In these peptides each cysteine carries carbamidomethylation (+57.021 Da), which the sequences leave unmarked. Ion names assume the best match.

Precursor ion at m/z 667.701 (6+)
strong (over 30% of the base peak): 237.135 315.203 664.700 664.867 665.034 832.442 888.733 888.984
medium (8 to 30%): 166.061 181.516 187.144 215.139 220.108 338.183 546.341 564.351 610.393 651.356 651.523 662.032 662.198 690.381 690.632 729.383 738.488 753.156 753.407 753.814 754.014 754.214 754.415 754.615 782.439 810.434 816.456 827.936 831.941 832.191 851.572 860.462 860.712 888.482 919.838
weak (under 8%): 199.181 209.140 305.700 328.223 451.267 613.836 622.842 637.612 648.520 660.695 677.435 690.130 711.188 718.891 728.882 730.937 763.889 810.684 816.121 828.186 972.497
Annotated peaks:
a2 209.140
b2 237.135
y6^2+ 305.700
y3 315.203
internal TIL 328.223
b3 338.183
b4 451.267
b5-H2O 546.341
b5 564.351
y6 610.393
b11-H2O^2+ 613.836
b11^2+ 622.842
prec-H2O^6+ 664.700
prec-NH3^6+ 664.867
prec-NH3^6+ 13C 665.034
b6 677.435
b13^2+ 728.882
b13^2+ 13C 729.383
y13^2+ 730.937
y7 738.488
y20^3+ 782.439
y21^3+ 816.121
y21^3+ 13C 816.456
y8 851.572
y24^3+ 919.838
Potential peptides: {"VHTILISTQHNPDVTNEKIREDLMEHVIKPVVPAK": "90%"}
Elemental formula: C177H294N50O53S
Theoretical neutral mass: 4000.1568 Da
Bond coverage: 14 of 34
Taxon: Chlamydomonas reinhardtii

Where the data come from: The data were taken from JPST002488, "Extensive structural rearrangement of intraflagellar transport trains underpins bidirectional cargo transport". Sample: Chlamydomonas reinhardtii. Sample conditions: strain: CC-4422 (dhc1b-3, mt+); genotype: dhc1b-3 temperature-sensitive dynein-2 heavy chain mutant; material: cilia; treatment: 34 °C for 10 hours, in situ DSSO cross-linking; medium: Tris-acetate-phosphate (TAP); extract: DSSO cross-linked peptides, size exclusion chromatography fraction; fraction: SEC B2. The protease here was trypsin. The data come from Orbitrap Eclipse.